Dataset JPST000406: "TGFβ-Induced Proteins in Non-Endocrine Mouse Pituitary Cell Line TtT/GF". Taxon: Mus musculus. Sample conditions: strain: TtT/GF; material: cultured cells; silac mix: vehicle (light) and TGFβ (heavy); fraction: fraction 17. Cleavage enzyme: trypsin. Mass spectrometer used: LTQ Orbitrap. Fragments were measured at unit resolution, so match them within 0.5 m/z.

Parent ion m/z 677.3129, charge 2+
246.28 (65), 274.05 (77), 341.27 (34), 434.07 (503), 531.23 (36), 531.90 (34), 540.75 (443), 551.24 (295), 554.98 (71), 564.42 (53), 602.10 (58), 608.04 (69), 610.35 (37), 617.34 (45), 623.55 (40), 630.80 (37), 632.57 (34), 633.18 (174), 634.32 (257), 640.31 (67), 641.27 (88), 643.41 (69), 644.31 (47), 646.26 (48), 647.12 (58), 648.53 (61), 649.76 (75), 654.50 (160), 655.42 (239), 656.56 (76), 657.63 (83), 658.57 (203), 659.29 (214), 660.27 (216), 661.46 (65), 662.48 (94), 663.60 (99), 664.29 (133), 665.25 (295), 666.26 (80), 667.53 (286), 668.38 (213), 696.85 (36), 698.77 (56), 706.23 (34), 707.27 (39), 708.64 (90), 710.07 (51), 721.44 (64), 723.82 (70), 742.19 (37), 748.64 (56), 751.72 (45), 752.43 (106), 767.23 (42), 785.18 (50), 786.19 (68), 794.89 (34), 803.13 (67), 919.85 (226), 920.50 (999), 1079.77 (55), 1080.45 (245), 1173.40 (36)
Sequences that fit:
1) C[Carbamidomethyl]LC[Carbamidomethyl]PASNPLC[Carbamidomethyl]R[Label:13C(6)] [99%]
Theoretical neutral mass: 1352.6095 Da | Intensity explained: 43% | Bonds covered: 7 of 10 | Source protein: EGF-containing fibulin-like extracellular matrix protein 2 (Efemp2, Q9WVJ9) | Position in protein: 327-337
Identified fragments: 920.50 is y8, 434.07 is b3, 540.75 is y9++, 551.24 is y4, 665.25 is y5, 1080.45 is y9, 752.43 is y6, 666.26 is y5 13C, 274.05 is b2, 786.19 is b7-NH3, 803.13 is b7, 602.10 is b5, 785.18 is b7-H2O, 531.23 is b4, 1173.40 is b10